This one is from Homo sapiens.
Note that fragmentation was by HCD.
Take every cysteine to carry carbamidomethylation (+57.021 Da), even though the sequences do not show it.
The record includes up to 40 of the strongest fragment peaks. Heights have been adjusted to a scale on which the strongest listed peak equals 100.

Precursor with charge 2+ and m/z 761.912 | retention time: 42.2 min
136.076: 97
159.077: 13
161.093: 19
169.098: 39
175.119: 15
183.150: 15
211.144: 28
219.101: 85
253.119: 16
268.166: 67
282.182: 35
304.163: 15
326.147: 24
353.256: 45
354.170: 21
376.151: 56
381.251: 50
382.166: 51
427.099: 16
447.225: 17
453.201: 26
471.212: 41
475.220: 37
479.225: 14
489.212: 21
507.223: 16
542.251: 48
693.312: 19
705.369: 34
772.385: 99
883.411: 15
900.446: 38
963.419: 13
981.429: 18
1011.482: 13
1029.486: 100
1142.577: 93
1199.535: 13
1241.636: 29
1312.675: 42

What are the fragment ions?
mz,ion
175.12,y(1)
304.16,y(2)
772.39,y(6)
900.45,y(7)
1029.49,y(8)
1142.58,y(9)
1241.64,y(10)
1312.68,y(11)
705.37,y(12) 2+
211.14,b(2)
282.18,b(3)
381.25,b(4)
883.41,y(7)-NH3
1011.48,y(8)-H2O
183.15,a(2)
353.26,a(4)
169.10,PA internal
268.17,PAV internal

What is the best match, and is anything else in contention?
{"IPAVIEQPLEEER": "firm"}

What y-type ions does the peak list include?
y1, y2, y6, y7, y8, y9, y10, y11 and y12.

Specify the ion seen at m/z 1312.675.
You are looking at y(11) at m/z 1312.675, which corresponds to the last 11 residues (AVIEQPLEEER), charge 1+.

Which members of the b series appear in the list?
b2, b3 and b4.